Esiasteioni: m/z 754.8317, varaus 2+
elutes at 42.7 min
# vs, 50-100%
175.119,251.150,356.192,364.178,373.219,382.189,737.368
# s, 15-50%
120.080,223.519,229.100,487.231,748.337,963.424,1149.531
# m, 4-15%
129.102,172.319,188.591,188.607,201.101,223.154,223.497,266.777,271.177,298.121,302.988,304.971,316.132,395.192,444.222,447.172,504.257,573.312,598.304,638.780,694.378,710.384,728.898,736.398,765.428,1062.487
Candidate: MPMSVNTPMGSNSR
Confidence in the match: 90%
Formula: C59H101N19O21S3
Theoretical neutral mass: 1507.6582 Da
Bond coverage: 6 of 13
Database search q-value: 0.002
Observed mass: 1507.649 Da
Order not fixed by the main ion series: M1-P2, N6-T7, P8-S13
Annotation: y1 at 175.119, y9 at 963.424, y7 at 748.337, b2 at 229.100, y11 at 1149.531, internal-PMS at 316.132, b4 at 447.172, internal-PMS-18 at 298.121, y10 at 1062.487

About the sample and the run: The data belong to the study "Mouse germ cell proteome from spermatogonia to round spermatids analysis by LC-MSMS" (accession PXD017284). Species sampled: Mus musculus. The sample: material: male germ cells; fraction: fraction 5. Digestion protease: trypsin. Spectra from Q Exactive HF, fragmentation method HCD.